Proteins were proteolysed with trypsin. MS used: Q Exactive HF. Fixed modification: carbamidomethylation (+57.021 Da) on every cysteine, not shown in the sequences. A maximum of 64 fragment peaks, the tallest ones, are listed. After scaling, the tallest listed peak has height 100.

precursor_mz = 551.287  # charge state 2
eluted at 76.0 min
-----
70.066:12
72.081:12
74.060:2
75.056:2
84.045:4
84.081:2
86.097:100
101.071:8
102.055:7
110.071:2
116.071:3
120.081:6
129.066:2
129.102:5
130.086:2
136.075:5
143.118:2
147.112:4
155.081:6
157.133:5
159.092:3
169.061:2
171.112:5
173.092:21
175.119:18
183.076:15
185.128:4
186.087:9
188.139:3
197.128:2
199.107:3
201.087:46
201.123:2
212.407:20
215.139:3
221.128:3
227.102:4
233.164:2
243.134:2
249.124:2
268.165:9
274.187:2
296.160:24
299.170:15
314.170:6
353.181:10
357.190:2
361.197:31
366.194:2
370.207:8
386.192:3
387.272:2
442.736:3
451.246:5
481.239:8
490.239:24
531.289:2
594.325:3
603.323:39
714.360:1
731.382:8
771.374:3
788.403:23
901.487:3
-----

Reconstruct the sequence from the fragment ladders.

The precursor ion at m/z 551.287 carries charge 2+, so its neutral mass is 1100.559 Da.

y-ion series, C-terminus onward, starting at 19.018 (water plus a proton):
y1 175.119: +156.101 = R
y2 361.197: +186.078 = W
y3 490.239: +129.042 = E
y4 603.323: +113.084 = L/I
y5 731.382: +128.059 = Q
y6 788.403: +57.021 = G
y7 901.487: +113.084 = L/I
Spacing between the final y ion and MH+: 200.08 = a gap consistent with A + E

b ions, from the N-terminus, starting at a proton (1.007):
b2 201.087: +200.080 = a gap consistent with A + E
b3 314.170: +113.083 = L/I

From these steps alone: [gap 200.080]LGQLEWR. L stands for leucine or isoleucine, which have the same mass.

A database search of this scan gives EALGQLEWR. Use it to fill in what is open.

200.080 = EA (calculated 200.080)
The peptide's calculated mass is 1100.561 Da.

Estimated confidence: 99%
Matched peaks: {"immonium L/I": 86.097, "b2": 201.087, "y4": 603.323, "y2": 361.197, "y3": 490.239, "b3-H2O": 296.160, "y6": 788.403, "a2": 173.092, "y1": 175.119, "b2-H2O": 183.076, "int(LGQ)": 299.170, "b4-H2O": 353.181, "int(GQ)": 186.087, "b5-H2O": 481.239, "immonium Q": 101.071, "int(ALGQ)": 370.207, "y5": 731.382, "a1": 102.055, "b3": 314.170, "int(LG)": 171.112, "y7^2+": 451.246, "int(AL-CO)": 157.133, "immonium E-H2O": 84.045, "int(AL)": 185.128, "y7": 901.487, "y6-NH3": 771.374, "b6-H2O": 594.325, "y7-NH3^2+": 442.736, "immonium W": 159.092, "y6-NH3^2+": 386.192, "int(LE-CO)": 215.139, "y5-H2O^2+": 357.190, "y5^2+": 366.194, "int(LG-CO)": 143.118, "int(LE)": 243.134, "y5-NH3": 714.360}